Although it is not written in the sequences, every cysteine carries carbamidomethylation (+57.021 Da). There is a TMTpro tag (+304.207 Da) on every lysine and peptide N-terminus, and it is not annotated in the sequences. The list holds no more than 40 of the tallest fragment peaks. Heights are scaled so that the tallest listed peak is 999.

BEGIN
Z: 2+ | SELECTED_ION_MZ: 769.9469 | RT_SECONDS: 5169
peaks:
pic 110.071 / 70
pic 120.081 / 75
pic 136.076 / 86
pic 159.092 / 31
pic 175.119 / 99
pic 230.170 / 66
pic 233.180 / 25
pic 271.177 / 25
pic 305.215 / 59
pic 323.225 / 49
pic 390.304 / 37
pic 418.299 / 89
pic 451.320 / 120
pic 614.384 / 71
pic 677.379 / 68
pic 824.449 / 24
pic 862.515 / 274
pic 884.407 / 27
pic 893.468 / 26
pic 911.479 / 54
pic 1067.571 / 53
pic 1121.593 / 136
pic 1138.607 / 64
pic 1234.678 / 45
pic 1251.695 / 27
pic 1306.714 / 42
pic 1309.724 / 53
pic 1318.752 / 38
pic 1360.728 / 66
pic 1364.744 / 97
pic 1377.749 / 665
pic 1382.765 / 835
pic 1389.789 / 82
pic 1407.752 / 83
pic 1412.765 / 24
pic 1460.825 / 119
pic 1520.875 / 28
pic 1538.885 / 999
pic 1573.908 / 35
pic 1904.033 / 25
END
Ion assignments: 120.081 [imm F], 175.119 [y1], 271.177 [y2-NH3], 305.215 [whole tag], 390.304 [a1], 418.299 [b1], 677.379 [b4], 824.449 [b5], 862.515 [y8], 893.468 [b6-H2O], 911.479 [b6], 1067.571 [b8], 1121.593 [y11], 1138.607 [b9], 1251.695 [b10], 1538.885 [prec]
Interpretation: LGSDFSVGAIIR
Certainty: confident, 99%
Chemical formula: C63[13C]7H116N16[15N]2O20 | Calculated monoisotopic mass: 1537.8789 Da | Bonds covered: 8 of 11 | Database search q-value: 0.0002 | Organism: Rattus norvegicus | Measured neutral mass: 1537.879 Da

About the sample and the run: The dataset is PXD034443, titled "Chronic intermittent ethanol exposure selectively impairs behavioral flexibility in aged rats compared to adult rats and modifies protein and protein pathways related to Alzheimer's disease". Sample: Rattus norvegicus. The peptides come from proteins digested with trypsin. The mass spectrometer used for acquisition was Q Exactive HF.